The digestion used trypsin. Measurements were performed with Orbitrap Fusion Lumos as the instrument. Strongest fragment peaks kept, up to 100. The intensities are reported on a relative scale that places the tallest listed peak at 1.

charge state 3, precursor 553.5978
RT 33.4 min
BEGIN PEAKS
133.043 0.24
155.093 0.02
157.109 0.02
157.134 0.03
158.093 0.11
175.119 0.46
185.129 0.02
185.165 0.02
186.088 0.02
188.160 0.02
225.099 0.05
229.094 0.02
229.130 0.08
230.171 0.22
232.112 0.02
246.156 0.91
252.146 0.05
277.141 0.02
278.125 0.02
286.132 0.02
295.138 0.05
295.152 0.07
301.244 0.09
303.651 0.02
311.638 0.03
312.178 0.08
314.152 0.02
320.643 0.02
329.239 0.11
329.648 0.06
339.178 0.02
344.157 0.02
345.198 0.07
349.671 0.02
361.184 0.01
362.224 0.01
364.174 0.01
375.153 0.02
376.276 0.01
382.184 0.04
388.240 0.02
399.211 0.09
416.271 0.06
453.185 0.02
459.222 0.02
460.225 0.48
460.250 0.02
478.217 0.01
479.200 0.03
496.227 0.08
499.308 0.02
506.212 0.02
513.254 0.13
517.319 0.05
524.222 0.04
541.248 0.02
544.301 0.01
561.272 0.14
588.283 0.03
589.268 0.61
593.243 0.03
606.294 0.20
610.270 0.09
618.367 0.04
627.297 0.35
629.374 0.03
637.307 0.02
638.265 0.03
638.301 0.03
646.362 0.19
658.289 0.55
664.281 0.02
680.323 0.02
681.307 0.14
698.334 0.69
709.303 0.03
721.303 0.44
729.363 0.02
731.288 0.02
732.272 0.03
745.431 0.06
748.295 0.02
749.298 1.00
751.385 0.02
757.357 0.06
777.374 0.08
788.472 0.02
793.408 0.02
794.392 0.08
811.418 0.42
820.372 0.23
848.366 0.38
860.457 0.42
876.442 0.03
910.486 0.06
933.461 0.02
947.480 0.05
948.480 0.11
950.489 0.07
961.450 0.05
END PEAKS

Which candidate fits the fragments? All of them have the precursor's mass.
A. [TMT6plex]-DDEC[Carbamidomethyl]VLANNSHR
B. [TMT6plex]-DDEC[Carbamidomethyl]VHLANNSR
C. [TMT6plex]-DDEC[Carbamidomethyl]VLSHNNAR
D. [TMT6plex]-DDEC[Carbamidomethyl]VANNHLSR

Final answer: A, [TMT6plex]-DDEC[Carbamidomethyl]VLANNSHR.

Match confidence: 0.99
Ion assignments: 749.298 is b4 | 698.334 is y6 | 589.268 is b3 | 460.225 is b2 | 175.119 is y1 | 721.303 is a4 | 811.418 is y7 | 848.366 is b5 | 627.297 is y5 | 133.043 is C(cam) immonium | 820.372 is a5 | 230.171 is tag ion | 561.272 is a3 | 681.307 is y6-NH3 | 513.254 is y4 | 158.093 is y1-NH3 | 610.270 is y5-NH3 | 399.211 is y3 | 794.392 is y7-NH3 | 496.227 is y4-NH3 | 312.178 is y2 | 295.152 is y2-NH3 | 345.198 is b1 | 910.486 is y8 | 961.450 is b6 | 225.099 is internal SH | 382.184 is y3-NH3 | 157.134 is internal LA-CO | 680.323 is y6-H2O | 731.288 is b4-H2O | 186.088 is internal AN | 229.094 is internal NN | 185.129 is internal LA | 933.461 is a6 | 157.109 is y1-H2O | 349.671 is y6++ | 314.152 is y5++ | 453.185 is internal NNSH | 793.408 is y7-H2O
Likely also present: [TMT6plex]-VSTEVDAR [z=2] - 246.156 is y2 | 361.184 is y3 | 416.271 is b2 | 460.250 is y4 | 517.319 is b3 | 646.362 is b4 | 745.431 is b5 | 777.374 is y7 | 860.457 is b6